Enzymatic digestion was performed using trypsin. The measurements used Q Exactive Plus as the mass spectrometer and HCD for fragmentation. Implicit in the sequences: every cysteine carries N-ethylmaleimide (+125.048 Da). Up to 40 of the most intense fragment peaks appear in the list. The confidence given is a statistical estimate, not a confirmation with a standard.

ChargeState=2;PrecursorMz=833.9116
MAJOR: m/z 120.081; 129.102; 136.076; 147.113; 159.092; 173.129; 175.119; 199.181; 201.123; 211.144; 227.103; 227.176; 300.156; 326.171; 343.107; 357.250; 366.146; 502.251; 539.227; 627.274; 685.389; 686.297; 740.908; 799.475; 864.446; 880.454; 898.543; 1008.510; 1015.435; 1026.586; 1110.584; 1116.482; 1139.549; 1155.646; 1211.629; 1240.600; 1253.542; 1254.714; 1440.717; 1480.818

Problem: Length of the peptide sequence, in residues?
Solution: 13 amino acid residues.

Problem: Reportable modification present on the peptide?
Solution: No, there is none to report.

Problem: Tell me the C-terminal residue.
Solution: K (lysine).

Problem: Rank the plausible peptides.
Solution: CNLTFVFSKPEEK
Confidence: confident, 99%

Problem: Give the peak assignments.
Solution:
  120.081 F immonium
  129.102 y1-H2O
  147.113 y1
  343.107 b2
  502.251 y4
  539.227 b4-H2O
  686.297 b5-H2O
  864.446 y7
  1110.584 y9
  1211.629 y10
Apparently also in the isolation window: LISLTMQDNSYLLR (2+), giving y1 175.119, b2 227.176, y7 880.454, y8 1008.510, y9 1139.549, y10 1240.600, y12 1440.717